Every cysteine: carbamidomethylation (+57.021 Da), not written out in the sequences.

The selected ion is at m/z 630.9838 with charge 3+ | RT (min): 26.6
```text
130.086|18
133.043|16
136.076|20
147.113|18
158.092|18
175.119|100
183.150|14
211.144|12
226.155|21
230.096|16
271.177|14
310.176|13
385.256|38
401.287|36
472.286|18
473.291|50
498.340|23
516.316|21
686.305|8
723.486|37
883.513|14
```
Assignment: LPCHENQECPKLPLR, probability 90%
Mods: only the fixed ones
Elemental formula: C80H131N25O24S2
Monoisotopic mass: 1889.9240 Da
Precursor mass error: +2.9 ppm
Explained intensity: 59%
Backbone bonds with an ion: 6 of 14
Source protein: Fibulin-1 (FBLN1, A0A5F5PHD4)
Location: 574-588
Precursor neutral mass: 1889.930 Da
Order not fixed by the main ion series: L1-P2, C3-E8, P10-K11, P13-L14
What each peak is: 133.04 -> immonium C(cam), 158.09 -> y(1)-NH3, 175.12 -> y(1), 183.15 -> a(2), 211.14 -> b(2), 226.16 -> internal-PK, 271.18 -> y(2)-NH3, 385.26 -> y(3), 498.34 -> y(4), 723.49 -> y(6), 883.51 -> y(7)

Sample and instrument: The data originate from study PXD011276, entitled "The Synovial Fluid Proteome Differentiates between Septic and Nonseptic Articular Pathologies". organism=Equus caballus. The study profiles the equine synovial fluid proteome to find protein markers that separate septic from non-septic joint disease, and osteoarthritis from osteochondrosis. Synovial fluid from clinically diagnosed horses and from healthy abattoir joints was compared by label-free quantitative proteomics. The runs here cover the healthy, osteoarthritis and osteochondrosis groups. Peptides were produced with trypsin as the protease. The data come from Q Exactive.